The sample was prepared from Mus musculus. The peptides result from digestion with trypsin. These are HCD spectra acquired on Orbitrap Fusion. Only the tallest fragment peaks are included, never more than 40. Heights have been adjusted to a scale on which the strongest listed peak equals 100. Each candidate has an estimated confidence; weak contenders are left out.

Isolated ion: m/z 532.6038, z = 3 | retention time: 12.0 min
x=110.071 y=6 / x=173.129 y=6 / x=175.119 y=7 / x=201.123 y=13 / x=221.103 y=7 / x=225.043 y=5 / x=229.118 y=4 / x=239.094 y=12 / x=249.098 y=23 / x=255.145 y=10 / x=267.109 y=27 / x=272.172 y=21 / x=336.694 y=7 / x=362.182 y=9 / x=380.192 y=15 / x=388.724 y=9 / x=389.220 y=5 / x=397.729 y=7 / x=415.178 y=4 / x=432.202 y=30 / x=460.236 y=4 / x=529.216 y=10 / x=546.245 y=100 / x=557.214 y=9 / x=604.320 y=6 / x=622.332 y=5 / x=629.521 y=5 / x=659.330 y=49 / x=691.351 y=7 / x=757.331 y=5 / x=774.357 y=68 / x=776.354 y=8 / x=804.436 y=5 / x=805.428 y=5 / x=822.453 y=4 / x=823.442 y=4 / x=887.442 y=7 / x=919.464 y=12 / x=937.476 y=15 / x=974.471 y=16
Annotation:
- y_1 +R, 175.12
- y_2 +P, 272.17
- y_3 +C[Carbamidomethyl], 432.20
- y_4 +N, 546.25
- y_5 +I, 659.33
- y_6 +D, 774.36
- y_7 +L, 887.44
- y_8 +S, 974.47
- b_2 +EH, 267.11
- b_3 +L, 380.19
- b_4 +K[GG], 622.33
- b_6 +SL, 822.45
- b_7 +D, 937.48
- y_2-NH3, 255.15
- y_3-NH3, 415.18
- y_4-NH3, 529.22
- y_6-NH3, 757.33
- b_2-H2O, 249.10
- b_3-H2O, 362.18
- b_4-H2O, 604.32
- b_5-H2O, 691.35
- b_6-H2O, 804.44
- b_7-H2O, 919.46
- b_7-H2O++, 460.24
- SL-CO internal, 173.13
- SL internal, 201.12
- LD internal, 229.12
- immonium H, 110.07
Best match: EHLK[GG]SLDINC[Carbamidomethyl]PR
Match probability: 99%
Mods: a diglycine remnant of ubiquitin on K4 and carbamidomethylation on C10
Molecular formula: C66H110N22O22S
Calculated mass: 1594.7886 Da
Matched intensity: 85%
Cleavages seen: 10 of 11
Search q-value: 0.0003
Source protein: Cytochrome P450 2E1 (Cyp2e1, Q05421)
Location: 252-263
Stretches of unproven order: E1-H2